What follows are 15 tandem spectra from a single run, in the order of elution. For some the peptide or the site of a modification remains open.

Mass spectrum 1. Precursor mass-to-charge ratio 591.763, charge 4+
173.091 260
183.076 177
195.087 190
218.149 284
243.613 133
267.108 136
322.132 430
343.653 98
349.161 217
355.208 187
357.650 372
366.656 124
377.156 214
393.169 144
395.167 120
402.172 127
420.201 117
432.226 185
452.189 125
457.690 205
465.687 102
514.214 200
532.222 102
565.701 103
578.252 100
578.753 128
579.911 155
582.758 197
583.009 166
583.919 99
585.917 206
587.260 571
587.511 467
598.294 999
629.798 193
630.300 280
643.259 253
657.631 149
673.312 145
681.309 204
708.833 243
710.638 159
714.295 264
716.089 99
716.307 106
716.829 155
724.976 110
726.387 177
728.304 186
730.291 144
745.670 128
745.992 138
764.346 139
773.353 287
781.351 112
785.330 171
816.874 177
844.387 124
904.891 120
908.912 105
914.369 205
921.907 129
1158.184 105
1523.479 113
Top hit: no peptide assigned
Observed mass: 2363.023 Da

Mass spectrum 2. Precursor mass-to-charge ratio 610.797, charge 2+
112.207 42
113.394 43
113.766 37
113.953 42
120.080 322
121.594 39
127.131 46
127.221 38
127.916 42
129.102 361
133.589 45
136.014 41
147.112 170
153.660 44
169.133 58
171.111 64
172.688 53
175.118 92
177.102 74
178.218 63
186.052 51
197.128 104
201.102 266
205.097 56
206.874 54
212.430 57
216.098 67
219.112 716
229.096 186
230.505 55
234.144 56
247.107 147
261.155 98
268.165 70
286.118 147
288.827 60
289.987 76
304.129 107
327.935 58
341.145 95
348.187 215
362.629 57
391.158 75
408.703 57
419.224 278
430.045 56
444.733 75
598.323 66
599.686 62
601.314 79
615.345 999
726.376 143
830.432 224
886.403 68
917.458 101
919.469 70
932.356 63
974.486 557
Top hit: [+42.0106]-GFGSSQPVASNK, 75% or something unlisted, 25%
Observed mass: 1219.579 Da
What each peak is:
147.112  y1
261.155  y2
348.187  y3
419.224  y4
615.345  y6
830.432  y8
917.458  y9
974.486  y10
247.107  b2
304.129  b3
391.158  b4
129.102  y1-H2O
726.376  y7-NH3
229.096  b2-H2O
286.118  b3-H2O
219.112  a2
169.133  internal-PV-CO
171.111  internal-VA
177.102  internal-FG-CO
197.128  internal-PV
205.097  internal-FG
216.098  internal-SQ
268.165  internal-PVA
120.080  imm(F)

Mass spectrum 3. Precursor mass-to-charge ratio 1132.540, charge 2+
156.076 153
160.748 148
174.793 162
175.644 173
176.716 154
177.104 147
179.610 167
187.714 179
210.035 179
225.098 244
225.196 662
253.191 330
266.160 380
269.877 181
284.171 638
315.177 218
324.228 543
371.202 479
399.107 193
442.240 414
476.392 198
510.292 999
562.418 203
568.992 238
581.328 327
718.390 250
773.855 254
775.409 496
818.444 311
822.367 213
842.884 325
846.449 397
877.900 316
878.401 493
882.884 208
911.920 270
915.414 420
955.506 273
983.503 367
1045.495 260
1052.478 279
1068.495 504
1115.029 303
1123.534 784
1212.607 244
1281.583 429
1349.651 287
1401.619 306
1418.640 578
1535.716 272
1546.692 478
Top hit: [+26.0157]-ILAADAHGAHGTAHGESAEASHK, 90%
Modifications: an acetaldehyde adduct on the N-terminus; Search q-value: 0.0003; Protein match: Quinol:cytochrome C oxidoreductase (Fjoh_1639, A5FJE2); Position in protein: 40-62; Observed mass: 2263.065 Da
What each peak is:
284.171  y2
371.202  y3
442.240  y4
915.414  y9
1052.478  y10
1281.583  y13
1418.640  y14
1546.692  y16
773.855  y16²⁺
877.900  y18²⁺
253.191  b2
324.228  b3
510.292  b5
581.328  b6
718.390  b7
775.409  b8
846.449  b9
983.503  b10
1212.607  b13
1535.716  b16
911.920  b19²⁺
266.160  y2-H2O
1401.619  y14-NH3
225.196  a2
955.506  a10
225.098  internal-SH
878.401  y18²⁺ isotope

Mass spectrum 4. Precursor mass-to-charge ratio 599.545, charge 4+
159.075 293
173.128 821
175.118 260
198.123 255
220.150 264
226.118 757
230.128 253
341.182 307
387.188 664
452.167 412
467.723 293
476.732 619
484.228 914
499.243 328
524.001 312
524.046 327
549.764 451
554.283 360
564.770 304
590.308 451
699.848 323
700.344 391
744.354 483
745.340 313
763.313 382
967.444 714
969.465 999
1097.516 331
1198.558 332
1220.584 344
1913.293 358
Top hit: NDKHNFQLTVTGAPQW[+3.9949]HNQR, 40% or something unlisted, 60%
Observed mass: 2394.151 Da
What each peak is:
175.118  y1
554.283  y4
744.354  y5
969.465  y7
1097.516  y9
1198.558  y10
699.848  y12²⁺
499.243  b8²⁺
549.764  b9²⁺
476.732  y7-NH3²⁺
590.308  b10-H2O²⁺
226.118  internal-GAP
700.344  y12²⁺ isotope

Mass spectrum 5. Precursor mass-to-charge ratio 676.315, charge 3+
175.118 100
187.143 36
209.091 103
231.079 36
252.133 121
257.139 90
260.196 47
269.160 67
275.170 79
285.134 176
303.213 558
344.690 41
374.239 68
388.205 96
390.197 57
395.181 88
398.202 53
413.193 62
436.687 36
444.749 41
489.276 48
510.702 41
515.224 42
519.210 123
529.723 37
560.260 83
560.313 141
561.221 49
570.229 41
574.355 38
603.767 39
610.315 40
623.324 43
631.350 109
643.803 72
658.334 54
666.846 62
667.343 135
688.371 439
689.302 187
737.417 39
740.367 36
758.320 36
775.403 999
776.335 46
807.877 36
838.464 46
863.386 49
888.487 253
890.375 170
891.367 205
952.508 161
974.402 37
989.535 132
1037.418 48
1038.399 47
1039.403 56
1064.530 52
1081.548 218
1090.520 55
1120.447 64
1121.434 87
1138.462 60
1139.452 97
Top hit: HFQFESNM[+15.9949]TLSGAAADKR picked at isotope +1, 50% or HFQFESN[+0.9840]M[+15.9949]TLSGAAADKR, 40%
The extra dalton could be deamidation or an isotope peak.
Protein match: 4Fe-4S ferredoxin, iron-sulfur binding domain protein (Fjoh_1635, A5FJF2); Position in protein: 279-296; Observed mass: 2025.923 Da (M+1 peak)
What each peak is for the first candidate:
175.118  y1
303.213  y2
489.276  y4
560.313  y5
631.350  y6
688.371  y7
344.690  y7²⁺
775.403  y8
388.205  y8²⁺
888.487  y9
444.749  y9²⁺
989.535  y10
285.134  b2
413.193  b3
560.260  b4
689.302  b5
776.335  b6
890.375  b7
1037.418  b8
519.210  b8²⁺
1138.462  b9
395.181  b3-H2O
758.320  b6-H2O
436.687  b7-H2O²⁺
510.702  b8-NH3²⁺
1120.447  b9-H2O
1121.434  b9-NH3
561.221  b9-NH3²⁺
257.139  a2

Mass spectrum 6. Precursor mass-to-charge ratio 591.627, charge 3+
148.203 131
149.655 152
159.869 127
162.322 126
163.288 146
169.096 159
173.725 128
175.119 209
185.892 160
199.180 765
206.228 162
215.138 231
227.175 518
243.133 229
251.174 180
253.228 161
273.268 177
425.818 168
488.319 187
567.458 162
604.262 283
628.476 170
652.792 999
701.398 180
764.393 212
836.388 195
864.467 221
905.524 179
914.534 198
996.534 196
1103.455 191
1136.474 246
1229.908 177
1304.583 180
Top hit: ILELPAGGYNNHW[+31.9898]TR, 35% or something unlisted, 65%
Observed mass: 1771.859 Da
What each peak is:
175.119  y1
1136.474  y9
604.262  y10²⁺
1304.583  y11
652.792  y11²⁺
227.175  b2
199.180  a2
169.096  internal-PA
215.138  internal-LE-CO
243.133  internal-LE

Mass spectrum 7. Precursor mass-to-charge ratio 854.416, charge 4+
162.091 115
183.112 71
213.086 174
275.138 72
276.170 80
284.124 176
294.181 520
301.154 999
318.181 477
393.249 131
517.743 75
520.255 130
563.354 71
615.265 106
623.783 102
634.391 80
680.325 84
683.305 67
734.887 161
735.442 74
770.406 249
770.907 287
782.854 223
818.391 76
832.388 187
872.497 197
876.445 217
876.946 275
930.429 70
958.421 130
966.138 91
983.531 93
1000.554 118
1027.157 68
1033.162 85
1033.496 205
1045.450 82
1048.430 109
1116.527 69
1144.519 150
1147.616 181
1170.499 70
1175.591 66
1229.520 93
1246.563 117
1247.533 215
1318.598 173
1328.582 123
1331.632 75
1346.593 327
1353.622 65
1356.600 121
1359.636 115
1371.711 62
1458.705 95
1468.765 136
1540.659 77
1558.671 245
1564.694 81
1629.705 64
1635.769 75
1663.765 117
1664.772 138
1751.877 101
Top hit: [+42.0106]-YKWSVSGDREDAAGVPDAPSHFQHTAGLVFK, 85% or something unlisted, 15%
Modifications: acetylation on the N-terminus; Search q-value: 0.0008; Protein match: OmpA/MotB domain protein (Fjoh_0697, A5FM39); Position in protein: 185-215; Observed mass: 3413.635 Da
What each peak is:
294.181  y2
393.249  y3
563.354  y5
634.391  y6
735.442  y7
872.497  y8
1000.554  y9
1147.616  y10
1371.711  y12
1468.765  y13
734.887  y13²⁺
770.406  y14²⁺
1751.877  y16
876.445  y16²⁺
520.255  b3
683.305  b11²⁺
1564.694  b14
782.854  b14²⁺
1663.765  b15
832.388  b15²⁺
276.170  y2-H2O
983.531  y9-NH3
1635.769  a15
284.124  internal-PDA
770.907  y14²⁺ isotope
876.946  y16²⁺ isotope
1664.772  b15 isotope

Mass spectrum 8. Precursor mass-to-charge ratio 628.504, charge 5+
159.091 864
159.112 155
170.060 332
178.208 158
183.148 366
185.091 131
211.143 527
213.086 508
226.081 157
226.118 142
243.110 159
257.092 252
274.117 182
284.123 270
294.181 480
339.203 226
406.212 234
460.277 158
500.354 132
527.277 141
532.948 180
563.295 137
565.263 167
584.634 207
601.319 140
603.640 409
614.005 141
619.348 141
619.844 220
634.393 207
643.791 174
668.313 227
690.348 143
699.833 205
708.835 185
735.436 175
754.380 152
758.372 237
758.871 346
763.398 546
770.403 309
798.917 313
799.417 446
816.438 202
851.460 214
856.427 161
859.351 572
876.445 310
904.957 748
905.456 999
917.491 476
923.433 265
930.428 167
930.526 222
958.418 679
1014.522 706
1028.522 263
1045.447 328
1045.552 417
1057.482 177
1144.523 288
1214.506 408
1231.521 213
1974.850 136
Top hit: WSVSGDREDAAGVPDAPSHFQH[+57.0215]TAGLVFK, 20% or WSVSGDREDAAGVPDAPSH[+57.0215]FQHTAGLVFK, 20% or something unlisted, 60%
The site of the modification is ambiguous.
Observed mass: 3137.484 Da
What each peak is for the first candidate:
294.181  y2
634.393  y6
735.436  y7
763.398  y13²⁺
798.917  y14²⁺
532.948  y14³⁺
856.427  y15²⁺
904.957  y16²⁺
603.640  y16³⁺
274.117  b2
1231.521  b12
1214.506  b12-NH3
284.123  internal-PDA
159.091  imm(W)
799.417  y14²⁺ isotope
905.456  y16²⁺ isotope

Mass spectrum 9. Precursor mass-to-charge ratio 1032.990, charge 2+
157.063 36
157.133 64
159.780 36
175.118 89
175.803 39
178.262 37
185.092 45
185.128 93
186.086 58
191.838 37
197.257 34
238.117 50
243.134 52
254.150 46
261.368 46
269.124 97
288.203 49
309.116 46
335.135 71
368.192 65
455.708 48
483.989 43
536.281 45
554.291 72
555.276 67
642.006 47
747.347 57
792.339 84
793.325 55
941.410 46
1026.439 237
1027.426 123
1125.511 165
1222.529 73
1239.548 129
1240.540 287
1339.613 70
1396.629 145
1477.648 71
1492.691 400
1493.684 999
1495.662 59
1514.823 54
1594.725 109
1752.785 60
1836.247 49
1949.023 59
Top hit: ALQGTTPGVN[+0.9840]VSFNSGNMNR, 95%
Modifications: deamidation on N10; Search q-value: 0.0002; Protein match: SusC-like TonB-dependent receptor (Fjoh_4814, A5FAF5); Position in protein: 140-159; Observed mass: 2063.965 Da
What each peak is:
175.118  y1
792.339  y7
1026.439  y9
1125.511  y10
1240.540  y11
1339.613  y12
1396.629  y13
1493.684  y14
747.347  y14²⁺
1594.725  y15
1752.785  y17
185.128  b2
1222.529  y11-H2O
554.291  b6-H2O
555.276  b6-NH3
157.133  a2
186.086  internal-QG
254.150  internal-PGV

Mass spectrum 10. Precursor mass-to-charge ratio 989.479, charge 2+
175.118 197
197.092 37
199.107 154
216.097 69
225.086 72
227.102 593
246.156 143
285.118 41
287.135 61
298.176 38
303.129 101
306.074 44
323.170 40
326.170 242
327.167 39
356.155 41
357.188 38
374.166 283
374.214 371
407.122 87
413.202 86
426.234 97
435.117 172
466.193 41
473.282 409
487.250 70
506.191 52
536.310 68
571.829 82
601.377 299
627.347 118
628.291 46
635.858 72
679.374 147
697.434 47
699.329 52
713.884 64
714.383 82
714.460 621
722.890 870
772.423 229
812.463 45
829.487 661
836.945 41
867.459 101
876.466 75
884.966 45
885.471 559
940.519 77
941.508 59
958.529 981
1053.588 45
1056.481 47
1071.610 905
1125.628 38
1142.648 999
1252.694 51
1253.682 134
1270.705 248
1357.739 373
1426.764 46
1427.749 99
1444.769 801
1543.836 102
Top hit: GC[+47.9847]PEVSSQALEDLKVQAR, 90%
Modifications: trioxidation on C2; Protein match: OmpA/MotB domain protein (Fjoh_0697, A5FM39); Position in protein: 354-371; Observed mass: 1976.943 Da
What each peak is:
175.118  y1
246.156  y2
374.214  y3
473.282  y4
601.377  y5
714.460  y6
829.487  y7
958.529  y8
1071.610  y9
536.310  y9²⁺
1142.648  y10
571.829  y10²⁺
1270.705  y11
635.858  y11²⁺
1357.739  y12
679.374  y12²⁺
1444.769  y13
722.890  y13²⁺
1543.836  y14
772.423  y14²⁺
836.945  y15²⁺
885.471  y16²⁺
306.074  b3
435.117  b4
357.188  y3-NH3
697.434  y6-NH3
812.463  y7-NH3
940.519  y8-H2O
941.508  y8-NH3
1125.628  y10-NH3
1252.694  y11-H2O
1253.682  y11-NH3
627.347  y11-NH3²⁺
1426.764  y13-H2O
1427.749  y13-NH3
713.884  y13-H2O²⁺
714.383  y13-NH3²⁺
876.466  y16-H2O²⁺
407.122  a4
199.107  internal-PE-CO
216.097  internal-SQ
227.102  internal-PE
285.118  internal-SSQ-H2O
287.135  internal-SQA
303.129  internal-SSQ
326.170  internal-PEV
374.166  internal-SSQA
413.202  internal-PEVS
628.291  internal-PEVSSQ

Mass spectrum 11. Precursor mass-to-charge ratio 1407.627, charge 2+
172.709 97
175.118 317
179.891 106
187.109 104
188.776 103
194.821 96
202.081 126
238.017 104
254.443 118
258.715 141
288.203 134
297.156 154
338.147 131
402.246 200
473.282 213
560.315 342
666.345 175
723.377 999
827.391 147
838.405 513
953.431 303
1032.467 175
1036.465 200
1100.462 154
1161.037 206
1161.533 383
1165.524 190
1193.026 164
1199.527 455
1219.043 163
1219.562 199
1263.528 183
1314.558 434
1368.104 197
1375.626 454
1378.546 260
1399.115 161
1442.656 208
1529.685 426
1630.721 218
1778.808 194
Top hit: NSLN[+0.9840]GSLSAQFTSKDYM[+15.9949]DDYSANLR, 90%
Modifications: deamidation on N4 and oxidation on M17; Protein match: RND efflux system, outer membrane lipoprotein, NodT family (Fjoh_3226, A5FEY6); Position in protein: 114-138; Observed mass: 2813.239 Da
What each peak is:
175.118  y1
288.203  y2
402.246  y3
473.282  y4
560.315  y5
723.377  y6
838.405  y7
953.431  y8
1100.462  y9
1263.528  y10
1378.546  y11
1193.026  y21²⁺
202.081  b2
1036.465  y9-CH4SO
1199.527  y10-CH4SO
1314.558  y11-CH4SO
1442.656  y12-CH4SO
1529.685  y13-CH4SO
1630.721  y14-CH4SO
1161.037  y21-CH4SO²⁺
297.156  b3-H2O
827.391  b9-H2O
1375.626  precursor-CH4SO²⁺
1399.115  precursor-NH3²⁺
1161.533  y21-CH4SO²⁺ isotope

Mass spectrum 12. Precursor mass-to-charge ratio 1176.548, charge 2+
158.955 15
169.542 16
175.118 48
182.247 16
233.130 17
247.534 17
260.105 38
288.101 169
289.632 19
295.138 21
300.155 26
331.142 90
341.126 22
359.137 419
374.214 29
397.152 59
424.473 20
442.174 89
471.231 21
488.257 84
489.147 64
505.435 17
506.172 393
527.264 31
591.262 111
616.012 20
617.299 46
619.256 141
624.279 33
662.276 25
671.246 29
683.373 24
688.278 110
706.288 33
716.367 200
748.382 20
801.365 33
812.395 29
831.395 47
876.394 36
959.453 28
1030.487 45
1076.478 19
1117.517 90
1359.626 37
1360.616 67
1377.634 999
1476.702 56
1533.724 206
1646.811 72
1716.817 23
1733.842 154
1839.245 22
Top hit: [+42.0106]-MNAM[+15.9949]ISLGVPYSAQDVENAQR, 90%
Modifications: acetylation on the N-terminus and oxidation on M4; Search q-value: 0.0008; Protein match: cytochrome-c oxidase (Fjoh_2537, A5FGW0); Position in protein: 642-662; Observed mass: 2351.081 Da
What each peak is:
175.118  y1
374.214  y3
488.257  y4
617.299  y5
716.367  y6
831.395  y7
959.453  y8
1030.487  y9
1117.517  y10
1377.634  y12
1476.702  y13
1533.724  y14
1646.811  y15
1733.842  y16
288.101  b2
359.137  b3
506.172  b4
619.256  b5
706.288  b6
876.394  b8
471.231  y4-NH3
1359.626  y12-H2O
1360.616  y12-NH3
1716.817  y16-NH3
341.126  b3-H2O
442.174  b4-CH4SO
489.147  b4-NH3
688.278  b6-H2O
801.365  b7-H2O
812.395  b8-CH4SO
260.105  a2
331.142  a3
591.262  a5
662.276  internal-PYSAQD

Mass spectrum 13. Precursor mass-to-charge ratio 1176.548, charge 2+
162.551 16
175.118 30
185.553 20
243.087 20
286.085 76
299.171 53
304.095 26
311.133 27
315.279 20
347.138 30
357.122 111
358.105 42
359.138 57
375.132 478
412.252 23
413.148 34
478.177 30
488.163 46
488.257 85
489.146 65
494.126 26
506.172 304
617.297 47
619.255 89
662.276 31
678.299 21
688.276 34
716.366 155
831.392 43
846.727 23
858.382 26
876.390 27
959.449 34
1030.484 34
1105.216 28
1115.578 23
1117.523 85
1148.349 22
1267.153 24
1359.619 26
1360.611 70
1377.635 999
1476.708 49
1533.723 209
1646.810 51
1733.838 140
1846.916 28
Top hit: [+42.0106]-M[+15.9949]NAMISLGVPYSAQDVENAQR, 85% or something unlisted, 15%
Modifications: acetylation on the N-terminus and oxidation on M1; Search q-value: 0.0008; Protein match: cytochrome-c oxidase (Fjoh_2537, A5FGW0); Position in protein: 642-662; Observed mass: 2351.081 Da
What each peak is:
175.118  y1
488.257  y4
617.297  y5
716.366  y6
831.392  y7
959.449  y8
1030.484  y9
1117.523  y10
1377.635  y12
1476.708  y13
1533.723  y14
1646.810  y15
1733.838  y16
1846.916  y17
304.095  b2
375.132  b3
506.172  b4
619.255  b5
876.390  b8
1359.619  y12-H2O
1360.611  y12-NH3
286.085  b2-H2O
311.133  b3-CH4SO
357.122  b3-H2O
358.105  b3-NH3
488.163  b4-H2O
489.146  b4-NH3
688.276  b6-H2O
858.382  b8-H2O
347.138  a3
478.177  a4
662.276  internal-PYSAQD

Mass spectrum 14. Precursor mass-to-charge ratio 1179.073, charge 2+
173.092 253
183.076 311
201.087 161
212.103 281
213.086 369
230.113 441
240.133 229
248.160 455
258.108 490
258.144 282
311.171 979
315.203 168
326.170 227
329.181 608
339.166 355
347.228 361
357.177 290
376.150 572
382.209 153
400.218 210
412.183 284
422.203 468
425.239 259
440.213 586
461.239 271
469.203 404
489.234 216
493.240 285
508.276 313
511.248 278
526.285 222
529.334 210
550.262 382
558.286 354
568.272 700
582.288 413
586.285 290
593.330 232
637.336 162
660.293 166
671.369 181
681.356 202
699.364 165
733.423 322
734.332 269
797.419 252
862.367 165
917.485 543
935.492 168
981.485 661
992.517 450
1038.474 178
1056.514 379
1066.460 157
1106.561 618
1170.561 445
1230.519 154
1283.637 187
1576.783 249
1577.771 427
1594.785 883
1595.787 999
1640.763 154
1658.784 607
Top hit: EAGVTAGLPDYINGW[+15.9949]GFM[+15.9949]VVTK, 75% or something unlisted, 25%
Observed mass: 2356.131 Da
What each peak is:
248.160  y2
347.228  y3
593.330  y5
797.419  y7
1056.514  y9
1170.561  y10
1283.637  y11
1658.784  y14
201.087  b2
258.108  b3
357.177  b4
586.285  b7
699.364  b8
529.334  y5-CH4SO
733.423  y7-CH4SO
935.492  y8-CH4SO
981.485  y8-H2O
992.517  y9-CH4SO
1106.561  y10-CH4SO
1594.785  y14-CH4SO
1640.763  y14-H2O
183.076  b2-H2O
339.166  b4-H2O
440.213  b5-H2O
511.248  b6-H2O
568.272  b7-H2O
681.356  b8-H2O
173.092  a2
230.113  a3
329.181  a4
558.286  a7
671.369  a8
240.133  internal-GVT-H2O
258.144  internal-GVT
326.170  internal-LPD
376.150  internal-PDY
489.234  internal-LPDY
660.293  internal-PDYING
1595.787  y14-CH4SO isotope

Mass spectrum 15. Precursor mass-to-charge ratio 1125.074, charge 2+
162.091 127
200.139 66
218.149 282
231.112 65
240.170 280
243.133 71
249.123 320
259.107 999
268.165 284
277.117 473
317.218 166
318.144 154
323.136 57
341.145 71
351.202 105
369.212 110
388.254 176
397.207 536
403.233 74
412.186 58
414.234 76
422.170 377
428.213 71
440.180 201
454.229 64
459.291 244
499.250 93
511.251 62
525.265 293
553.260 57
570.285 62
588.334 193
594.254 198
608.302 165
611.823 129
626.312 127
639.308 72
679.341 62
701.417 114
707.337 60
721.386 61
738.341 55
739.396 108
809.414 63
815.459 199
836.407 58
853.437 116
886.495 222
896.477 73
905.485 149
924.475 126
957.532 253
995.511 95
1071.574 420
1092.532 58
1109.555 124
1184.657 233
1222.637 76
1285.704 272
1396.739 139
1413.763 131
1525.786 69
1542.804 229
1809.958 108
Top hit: [+26.0157]-YSYPGIEQTLNAANLEAAVAK, 85% or something unlisted, 15%
Modifications: an acetaldehyde adduct on the N-terminus; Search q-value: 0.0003; Protein match: RagB/SusD domain protein (Fjoh_0404, A5FMX2); Position in protein: 453-473; Observed mass: 2248.133 Da
What each peak is:
218.149  y2
317.218  y3
388.254  y4
459.291  y5
588.334  y6
701.417  y7
815.459  y8
886.495  y9
957.532  y10
1071.574  y11
1184.657  y12
1285.704  y13
1413.763  y14
1542.804  y15
1809.958  y18
905.485  y18²⁺
277.117  b2
440.180  b3
594.254  b5
707.337  b6
200.139  y2-H2O
1396.739  y14-NH3
1525.786  y15-NH3
896.477  y18-H2O²⁺
259.107  b2-H2O
422.170  b3-H2O
162.091  a1
249.123  a2
412.186  a3
679.341  a6
243.133  internal-IE
268.165  internal-PGI
318.144  internal-YPG
397.207  internal-PGIE
428.213  internal-GIEQ
525.265  internal-PGIEQ
626.312  internal-PGIEQT

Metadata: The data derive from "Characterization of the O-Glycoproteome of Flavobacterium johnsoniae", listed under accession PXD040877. The sample was taken from Flavobacterium johnsoniae UW101. Experimental condition: strain: UW101; extract: SDS-PAGE gel bands, trypsin digest. Proteins were digested with trypsin. The instrument was Orbitrap Fusion Lumos.